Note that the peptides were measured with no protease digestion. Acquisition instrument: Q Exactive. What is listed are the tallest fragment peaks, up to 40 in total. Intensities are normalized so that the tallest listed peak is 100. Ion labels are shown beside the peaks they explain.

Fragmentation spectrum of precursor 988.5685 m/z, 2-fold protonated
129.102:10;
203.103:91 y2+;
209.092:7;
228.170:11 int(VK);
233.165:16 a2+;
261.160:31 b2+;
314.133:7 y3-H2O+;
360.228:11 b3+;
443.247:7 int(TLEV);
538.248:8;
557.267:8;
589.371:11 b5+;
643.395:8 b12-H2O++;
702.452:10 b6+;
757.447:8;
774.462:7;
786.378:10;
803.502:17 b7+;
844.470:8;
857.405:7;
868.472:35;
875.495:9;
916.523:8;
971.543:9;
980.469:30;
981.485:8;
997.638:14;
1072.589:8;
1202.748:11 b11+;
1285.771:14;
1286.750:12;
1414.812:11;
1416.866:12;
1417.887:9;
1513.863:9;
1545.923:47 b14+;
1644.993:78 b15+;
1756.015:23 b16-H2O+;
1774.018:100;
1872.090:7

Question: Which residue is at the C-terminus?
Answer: S, that is, serine.

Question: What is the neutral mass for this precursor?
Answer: 1975.122 Da. Working: subtract the proton mass 1.00728 from the m/z, then multiply by 2.

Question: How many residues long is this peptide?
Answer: The peptide has 18 residues.

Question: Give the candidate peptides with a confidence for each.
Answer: IFVKTLTGKTITLEVEPS
Match probability: 0.99

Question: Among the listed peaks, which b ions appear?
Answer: b2, b3, b5, b6, b7, b11, b14 and b15.

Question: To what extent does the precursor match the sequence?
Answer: Compared with the calculated m/z (988.5693), the error amounts to -0.9 ppm.

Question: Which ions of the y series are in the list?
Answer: y2.